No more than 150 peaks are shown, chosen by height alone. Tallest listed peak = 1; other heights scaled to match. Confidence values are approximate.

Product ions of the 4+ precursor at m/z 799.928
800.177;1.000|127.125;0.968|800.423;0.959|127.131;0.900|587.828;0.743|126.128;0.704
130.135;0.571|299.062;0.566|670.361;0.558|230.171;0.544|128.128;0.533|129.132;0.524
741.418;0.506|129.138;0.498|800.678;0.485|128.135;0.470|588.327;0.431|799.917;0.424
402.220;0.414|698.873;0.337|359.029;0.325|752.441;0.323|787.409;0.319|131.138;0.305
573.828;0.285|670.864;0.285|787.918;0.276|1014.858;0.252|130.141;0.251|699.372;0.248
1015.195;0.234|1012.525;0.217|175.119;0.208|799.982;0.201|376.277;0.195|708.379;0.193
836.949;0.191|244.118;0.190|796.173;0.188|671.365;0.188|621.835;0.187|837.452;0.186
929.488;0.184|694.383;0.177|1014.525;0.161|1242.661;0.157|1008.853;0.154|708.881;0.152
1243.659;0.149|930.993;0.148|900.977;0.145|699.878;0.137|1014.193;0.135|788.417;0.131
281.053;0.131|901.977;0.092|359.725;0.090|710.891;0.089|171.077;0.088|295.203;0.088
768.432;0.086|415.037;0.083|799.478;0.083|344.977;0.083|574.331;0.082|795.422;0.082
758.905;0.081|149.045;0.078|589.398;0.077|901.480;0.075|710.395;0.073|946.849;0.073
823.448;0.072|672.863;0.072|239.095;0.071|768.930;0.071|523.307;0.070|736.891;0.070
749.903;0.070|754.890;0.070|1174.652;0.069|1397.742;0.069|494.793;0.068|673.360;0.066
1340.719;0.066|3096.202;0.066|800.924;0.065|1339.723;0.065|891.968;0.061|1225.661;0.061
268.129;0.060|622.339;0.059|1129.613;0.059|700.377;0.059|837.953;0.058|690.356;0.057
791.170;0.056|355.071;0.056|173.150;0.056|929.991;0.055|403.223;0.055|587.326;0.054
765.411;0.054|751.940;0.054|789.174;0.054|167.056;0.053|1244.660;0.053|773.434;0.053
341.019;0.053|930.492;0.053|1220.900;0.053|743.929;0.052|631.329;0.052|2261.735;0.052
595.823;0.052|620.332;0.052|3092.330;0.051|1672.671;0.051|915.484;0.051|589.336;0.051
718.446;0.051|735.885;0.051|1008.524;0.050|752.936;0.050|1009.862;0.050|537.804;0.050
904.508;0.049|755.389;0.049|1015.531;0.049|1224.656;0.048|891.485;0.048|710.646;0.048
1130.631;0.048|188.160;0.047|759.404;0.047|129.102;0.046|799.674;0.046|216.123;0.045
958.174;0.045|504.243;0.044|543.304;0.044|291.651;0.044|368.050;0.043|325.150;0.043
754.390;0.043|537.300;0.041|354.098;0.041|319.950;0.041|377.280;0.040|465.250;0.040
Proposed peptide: (tmt)-GDTGAK(tmt)GEP(ox)GATGVQGPP(ox)GPAGEEGK(tmt)R, likely
Fragment ions: tag reporter = 126.128, tag reporter = 127.125, tag reporter = 127.131, tag reporter = 128.128, tag reporter = 128.135, tag reporter = 129.132, tag reporter = 129.138, tag reporter = 130.135, tag reporter = 130.141, tag reporter = 131.138, internal P(ox)G = 171.077, y1 = 175.119, cleaved tag = 230.171, internal GPP(ox) = 268.129, y3^2 = 295.203, internal GPP(ox)G = 325.150, y4^2 = 359.725, b2 = 402.220, b2 M+1 = 403.223, b6^2 = 494.793, b7^2 = 523.307, b8^2 = 587.828, b8^2 M+1 = 588.327, y3 = 589.398, y10^2 = 621.835, y10^2 M+1 = 622.339, b5 = 631.329, y11^2 = 670.361, y11^2 M+1 = 670.864, y11^2 M+2 = 671.365, b10^2 = 672.863, b10^2 M+1 = 673.360, y12-NH3^2 = 690.356, y12^2 = 698.873, y12^2 M+1 = 699.372, y12^2 M+2 = 699.878, y12^2 M+3 = 700.377, b11^2 = 708.379, b11^2 M+1 = 708.881, y4 = 718.446, b12-H2O^2 = 749.903, y13-NH3^2 = 754.390, y13-NH3^2 M+1 = 754.890, y13-NH3^2 M+2 = 755.389, b12^2 = 758.905, b12^2 M+1 = 759.404, b13^2 = 787.409, b13^2 M+1 = 787.918, b13^2 M+2 = 788.417, precursor-H2O^4 = 795.422, b14^2 = 836.949, b14^2 M+1 = 837.452, b14^2 M+2 = 837.953, b15-H2O^2 = 891.968, b15^2 = 900.977, b15^2 M+1 = 901.480, b15^2 M+2 = 901.977, y6 = 904.508, b16^2 = 929.488, b16^2 M+1 = 929.991, b16^2 M+2 = 930.492, y9 = 1129.613, b8 = 1174.652, y10-H2O = 1224.656, y10-H2O M+1 = 1225.661, y10 = 1242.661, y10 M+1 = 1243.659, y10 M+2 = 1244.660, y11 = 1339.723, y11 M+1 = 1340.719, b11-H2O = 1397.742

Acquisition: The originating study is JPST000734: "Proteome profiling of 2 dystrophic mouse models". In terms of species, the sample is from Mus musculus. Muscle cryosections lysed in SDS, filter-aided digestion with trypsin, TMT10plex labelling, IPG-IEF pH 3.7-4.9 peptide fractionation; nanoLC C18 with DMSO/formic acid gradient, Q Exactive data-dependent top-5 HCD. Conditions of this sample: strain: C57BL/6 background; material: tibialis anterior muscle; health: mixed: healthy and Duchenne muscular dystrophy models; time: 16 weeks of age; multiplexed genotypes: wild type, mdx, mdx52 (3 mice each); fraction: IEF fraction 71. Cleavage enzyme: trypsin. Acquisition details: instrument Q Exactive, fragmentation HCD.